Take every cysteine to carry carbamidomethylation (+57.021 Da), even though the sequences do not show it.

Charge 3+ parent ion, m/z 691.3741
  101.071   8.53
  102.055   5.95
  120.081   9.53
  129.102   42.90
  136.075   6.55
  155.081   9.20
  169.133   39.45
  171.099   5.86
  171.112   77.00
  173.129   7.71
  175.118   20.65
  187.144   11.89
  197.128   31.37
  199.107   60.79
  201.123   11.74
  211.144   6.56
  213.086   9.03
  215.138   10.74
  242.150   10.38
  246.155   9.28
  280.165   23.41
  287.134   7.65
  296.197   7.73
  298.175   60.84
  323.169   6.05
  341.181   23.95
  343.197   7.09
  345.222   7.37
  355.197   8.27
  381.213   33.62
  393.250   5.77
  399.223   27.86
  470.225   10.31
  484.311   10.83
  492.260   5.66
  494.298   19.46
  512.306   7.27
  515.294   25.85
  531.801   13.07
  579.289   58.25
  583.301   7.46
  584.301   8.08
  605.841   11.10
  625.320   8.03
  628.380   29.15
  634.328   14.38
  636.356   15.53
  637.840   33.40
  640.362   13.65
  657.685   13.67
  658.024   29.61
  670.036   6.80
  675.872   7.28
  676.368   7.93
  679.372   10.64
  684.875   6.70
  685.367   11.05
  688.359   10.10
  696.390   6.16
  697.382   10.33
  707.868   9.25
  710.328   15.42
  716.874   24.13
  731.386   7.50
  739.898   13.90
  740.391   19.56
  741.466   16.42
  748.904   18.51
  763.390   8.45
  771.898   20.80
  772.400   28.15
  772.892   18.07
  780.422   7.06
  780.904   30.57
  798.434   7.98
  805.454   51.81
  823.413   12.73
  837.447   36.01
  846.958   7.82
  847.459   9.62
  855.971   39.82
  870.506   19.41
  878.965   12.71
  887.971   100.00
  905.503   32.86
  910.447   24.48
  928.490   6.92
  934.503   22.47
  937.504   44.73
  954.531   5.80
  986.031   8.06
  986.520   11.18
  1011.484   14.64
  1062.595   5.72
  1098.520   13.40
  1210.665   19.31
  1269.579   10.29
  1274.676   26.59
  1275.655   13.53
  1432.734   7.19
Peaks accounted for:
  175.118 y1
  246.155 y2
  345.222 y3
  492.260 y4
  579.289 y5
  805.454 y7
  934.503 y8
  1062.595 y9
  531.801 y9 2+
  1274.676 y11
  637.840 y11 2+
  688.359 y12 2+
  1432.734 y13
  716.874 y13 2+
  780.904 y14 2+
  837.447 y15 2+
  887.971 y16 2+
  937.504 y17 2+
  986.031 y18 2+
  657.685 y18 3+
  199.107 b2
  298.175 b3
  399.223 b4
  512.306 b5
  640.362 b6
  697.382 b7
  798.434 b8
  634.328 b12 2+
  515.294 y5-CH4SO
  628.380 y6-CH4SO
  870.506 y8-CH4SO
  605.841 y11-CH4SO 2+
  684.875 y13-CH4SO 2+
  707.868 y13-H2O 2+
  748.904 y14-CH4SO 2+
  771.898 y14-H2O 2+
  855.971 y16-CH4SO 2+
  878.965 y16-H2O 2+
  905.503 y17-CH4SO 2+
  928.490 y17-H2O 2+
  280.165 b3-H2O
  381.213 b4-H2O
  494.298 b5-H2O
  679.372 b7-H2O
  780.422 b8-H2O
  625.320 b12-H2O 2+
  171.112 a2
  484.311 a5
  670.036 precursor-CH4SO 3+
  685.367 precursor-H2O 3+
  169.133 internal PV-CO
  173.129 internal VT-CO
  187.144 internal TI-CO
  197.128 internal PV
  201.123 internal VT
  213.086 internal PD
  215.138 internal TI
  242.150 internal IQ
  287.134 internal QGT
  341.181 internal PDK
  343.197 internal TIQ
  470.225 internal PDKE
  696.390 internal PDKEII
  101.071 imm. Q
  102.055 imm. E
  658.024 y18 3+ iso1
  772.400 y14-H2O 2+ iso1
Best match: TPVTIQGTPDKEIISM(ox)VAR
Reliability: confident, 99%
Bonds covered: 16 of 18; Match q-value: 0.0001; Observed mass: 2071.100 Da

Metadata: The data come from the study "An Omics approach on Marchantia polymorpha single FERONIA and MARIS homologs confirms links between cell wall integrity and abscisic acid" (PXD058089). In terms of species, the sample is from Marchantia polymorpha. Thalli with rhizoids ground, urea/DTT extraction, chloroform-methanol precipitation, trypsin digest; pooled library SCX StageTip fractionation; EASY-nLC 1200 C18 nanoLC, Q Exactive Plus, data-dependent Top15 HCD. The sample: run type: fraction series; material: thallus with rhizoids; pooled conditions: Tak-1, Tak-2, Mpfer-1, Mpmri-1; extract: strong cation exchange fractionation; fraction: SCX fraction 7. The peptides come from proteins digested with trypsin. For these measurements the instrument was Q Exactive Plus and fragmentation was done by HCD.